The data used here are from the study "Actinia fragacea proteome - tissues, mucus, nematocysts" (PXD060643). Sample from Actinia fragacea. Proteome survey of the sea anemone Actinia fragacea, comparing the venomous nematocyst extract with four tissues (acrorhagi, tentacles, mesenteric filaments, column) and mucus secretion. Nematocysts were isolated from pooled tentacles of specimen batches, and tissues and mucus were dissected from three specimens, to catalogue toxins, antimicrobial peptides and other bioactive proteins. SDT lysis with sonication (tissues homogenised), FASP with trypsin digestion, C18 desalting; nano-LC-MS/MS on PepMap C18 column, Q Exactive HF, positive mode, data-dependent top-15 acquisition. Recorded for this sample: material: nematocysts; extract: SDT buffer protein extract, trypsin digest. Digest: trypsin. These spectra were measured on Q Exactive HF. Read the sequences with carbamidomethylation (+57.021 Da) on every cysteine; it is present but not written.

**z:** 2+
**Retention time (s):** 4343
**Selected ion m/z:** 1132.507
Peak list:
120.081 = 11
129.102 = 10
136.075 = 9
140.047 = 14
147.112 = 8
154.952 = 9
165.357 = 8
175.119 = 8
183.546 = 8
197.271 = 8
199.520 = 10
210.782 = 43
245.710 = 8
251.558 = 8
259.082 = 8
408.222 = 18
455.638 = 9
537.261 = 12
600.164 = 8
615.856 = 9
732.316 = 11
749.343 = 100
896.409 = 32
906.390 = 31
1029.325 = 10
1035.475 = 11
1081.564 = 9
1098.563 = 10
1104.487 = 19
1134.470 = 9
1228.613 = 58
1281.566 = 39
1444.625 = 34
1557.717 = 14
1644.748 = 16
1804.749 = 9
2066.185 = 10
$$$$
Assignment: GDGSGVFSIYGEQAFPDENFK
Assignment confidence: probable, 90%
Modified residues: none; Backbone bonds with an ion: 9 of 20; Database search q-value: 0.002; Source protein: Peptidyl-prolyl cis-trans isomerase (LOC116290893, A0A6P8HFX2); Protein positions: 84-104; Measured neutral mass: 2262.999 Da
Interpreted peaks:
147.112	y1
408.222	y3
537.261	y4
749.343	y6
896.409	y7
1281.566	y11
1444.625	y12
1557.717	y13
1644.748	y14
129.102	y1-H2O
732.316	y6-NH3
120.081	immonium F
136.075	immonium Y